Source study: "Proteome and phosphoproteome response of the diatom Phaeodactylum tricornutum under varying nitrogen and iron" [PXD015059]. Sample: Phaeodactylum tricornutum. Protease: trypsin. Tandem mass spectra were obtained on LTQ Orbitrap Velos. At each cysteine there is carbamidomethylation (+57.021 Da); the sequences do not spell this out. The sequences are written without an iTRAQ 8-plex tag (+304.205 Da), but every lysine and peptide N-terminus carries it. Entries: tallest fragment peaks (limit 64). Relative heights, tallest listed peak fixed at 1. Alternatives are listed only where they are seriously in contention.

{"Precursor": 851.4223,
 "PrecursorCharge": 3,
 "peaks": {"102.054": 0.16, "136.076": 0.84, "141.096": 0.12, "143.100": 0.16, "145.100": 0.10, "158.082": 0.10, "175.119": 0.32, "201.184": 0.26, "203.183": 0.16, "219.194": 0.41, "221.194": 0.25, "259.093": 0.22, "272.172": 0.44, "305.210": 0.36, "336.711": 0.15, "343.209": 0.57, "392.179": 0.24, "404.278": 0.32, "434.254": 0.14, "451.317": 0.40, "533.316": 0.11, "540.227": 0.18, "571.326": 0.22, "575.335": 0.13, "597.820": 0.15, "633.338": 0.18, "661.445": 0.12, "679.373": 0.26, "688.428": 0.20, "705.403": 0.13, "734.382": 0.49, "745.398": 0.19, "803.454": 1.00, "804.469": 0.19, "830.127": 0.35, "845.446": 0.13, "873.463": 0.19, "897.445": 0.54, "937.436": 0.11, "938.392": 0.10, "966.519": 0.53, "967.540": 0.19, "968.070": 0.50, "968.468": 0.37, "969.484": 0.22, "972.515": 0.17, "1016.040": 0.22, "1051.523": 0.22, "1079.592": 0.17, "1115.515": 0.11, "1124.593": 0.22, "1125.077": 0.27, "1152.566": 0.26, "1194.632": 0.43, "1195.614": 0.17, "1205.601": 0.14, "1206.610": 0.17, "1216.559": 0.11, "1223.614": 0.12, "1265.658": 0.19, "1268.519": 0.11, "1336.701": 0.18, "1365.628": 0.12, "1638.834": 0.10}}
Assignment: VGNLDYLDAATM[+15.9949]AYYLDAPR [0.99]
PTMs: oxidation on M12
Molecular formula: C107[13C]7H174N27[15N]O36S
Calculated mass: 2551.2571 Da
Intensity explained: 51%
Backbone bonds with an ion: 17 of 19
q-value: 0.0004
Protein: Thioredoxin domain-containing protein (PTTT1_LOCUS31363, A0A8J9X6G0)
Organism: Phaeodactylum tricornutum
Fragment matches: 175.119: y1, 272.172: y2, 343.209: y3, 571.326: y5, 734.382: y6, 897.445: y7, 968.468: y8, 1115.515: y9, 1216.559: y10, 404.278: b1, 575.335: b3, 688.428: b4, 803.454: b5, 966.519: b6, 1079.592: b7, 1194.632: b8, 1265.658: b9, 1336.701: b10, 1051.523: y9-CH4SO, 1152.566: y10-CH4SO, 392.179: LDY internal, 136.076: immonium Y, 305.210: cleaved tag